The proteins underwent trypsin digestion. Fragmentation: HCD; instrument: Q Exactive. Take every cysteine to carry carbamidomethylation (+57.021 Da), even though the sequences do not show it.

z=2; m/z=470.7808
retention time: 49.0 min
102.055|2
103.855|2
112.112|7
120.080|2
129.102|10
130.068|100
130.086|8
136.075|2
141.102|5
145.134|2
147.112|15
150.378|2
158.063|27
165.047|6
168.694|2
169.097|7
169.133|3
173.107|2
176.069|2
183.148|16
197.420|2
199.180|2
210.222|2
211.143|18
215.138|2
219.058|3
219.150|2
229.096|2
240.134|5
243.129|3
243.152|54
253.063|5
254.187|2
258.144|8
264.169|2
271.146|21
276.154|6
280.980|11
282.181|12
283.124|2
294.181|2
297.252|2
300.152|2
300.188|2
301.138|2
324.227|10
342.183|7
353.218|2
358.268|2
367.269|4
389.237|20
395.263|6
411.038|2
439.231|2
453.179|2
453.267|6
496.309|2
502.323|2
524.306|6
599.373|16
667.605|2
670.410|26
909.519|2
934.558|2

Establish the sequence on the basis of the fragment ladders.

Neutral precursor mass: 939.547 Da, from m/z 470.7808 at charge 2+.

y ions in order from the C-terminus, measured from water plus a proton (19.018):
y1 147.112: +128.094 = K
y2 276.154: +129.042 = E
y3 389.237: +113.083 = L/I
y4 502.323: +113.086 = L/I
y5 599.373: +97.050 = P
y6 670.410: +71.037 = A
Subtracting the last y ion from MH+: 270.14 = a gap, perhaps N + R

b-ion ladder, read starting at the N-terminus, from a single proton (1.007):
b1 158.063: +157.056 = M with the terminal +26.02
b2 271.146: +113.083 = L/I
b3 342.183: +71.037 = A
b4 439.231: +97.048 = P

The peptide assignment is (+26.02)-MIAPLLEK, for which the calculated mass is 939.546 Da. Caveat: nothing in these steps tells L from I.

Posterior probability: 0.90
Matched peaks:
imm(E)	102.055
y1-H2O	129.102
a1	130.068
y1-NH3	130.086
int(AP-CO)	141.102
y1	147.112
b1	158.063
int(AP)	169.097
int(PL-CO)	183.148
int(PL)	211.143
a2	243.152
y2-H2O	258.144
b2	271.146
y2	276.154
int(IAP)	282.181
y5++	300.188
int(PLL)	324.227
b3	342.183
y3	389.237
int(IAPL)	395.263
b4	439.231
int(PLLE)	453.267
y4	502.323
y5	599.373
y6	670.410